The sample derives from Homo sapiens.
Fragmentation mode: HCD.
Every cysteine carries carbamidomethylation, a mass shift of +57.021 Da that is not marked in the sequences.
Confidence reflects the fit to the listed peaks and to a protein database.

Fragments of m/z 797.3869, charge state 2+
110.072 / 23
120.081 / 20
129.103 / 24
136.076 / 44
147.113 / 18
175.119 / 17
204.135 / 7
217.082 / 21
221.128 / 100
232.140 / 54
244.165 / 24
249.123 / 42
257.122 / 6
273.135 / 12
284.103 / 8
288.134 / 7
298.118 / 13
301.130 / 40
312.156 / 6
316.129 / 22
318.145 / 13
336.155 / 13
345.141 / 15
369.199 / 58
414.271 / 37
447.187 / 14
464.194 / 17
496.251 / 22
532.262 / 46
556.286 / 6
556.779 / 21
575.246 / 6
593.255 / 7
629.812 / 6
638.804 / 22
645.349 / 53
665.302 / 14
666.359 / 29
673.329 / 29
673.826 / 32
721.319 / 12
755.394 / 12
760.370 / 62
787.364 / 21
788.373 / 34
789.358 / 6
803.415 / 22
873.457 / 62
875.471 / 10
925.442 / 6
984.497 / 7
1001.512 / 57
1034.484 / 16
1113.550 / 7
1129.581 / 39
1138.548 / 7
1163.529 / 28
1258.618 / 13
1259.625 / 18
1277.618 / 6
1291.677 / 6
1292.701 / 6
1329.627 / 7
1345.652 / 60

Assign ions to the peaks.
175.119 [y1 +R], 232.140 [y2 +G], 369.199 [y3 +H], 532.262 [y4 +Y], 645.349 [y5 +L], 760.370 [y6 +D], 873.457 [y7 +L], 1001.512 [y8 +Q], 1129.581 [y9 +Q], 1258.618 [y10 +E], 629.812 [y10++], 1345.652 [y11 +S], 673.329 [y11++], 249.123 [b2 +TF], 336.155 [b3 +S], 593.255 [b5 +EQ], 721.319 [b6 +Q], 984.497 [y8-NH3], 556.286 [y9-H2O++], 556.779 [y9-NH3++], 318.145 [b3-H2O], 447.187 [b4-H2O], 575.246 [b5-H2O], 221.128 [a2], 788.373 [precursor-H2O++], 217.082 [internal-SE], 257.122 [internal-QQ], 273.135 [internal-YH-CO], 301.130 [internal-YH], 345.141 [internal-SEQ], 110.072 [imm(H)], 120.081 [imm(F)], 136.076 [imm(Y)], 673.826 [y11++ isotope], 1259.625 [y10 isotope]

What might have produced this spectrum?
TFSEQQLDLYHGR, probability 99%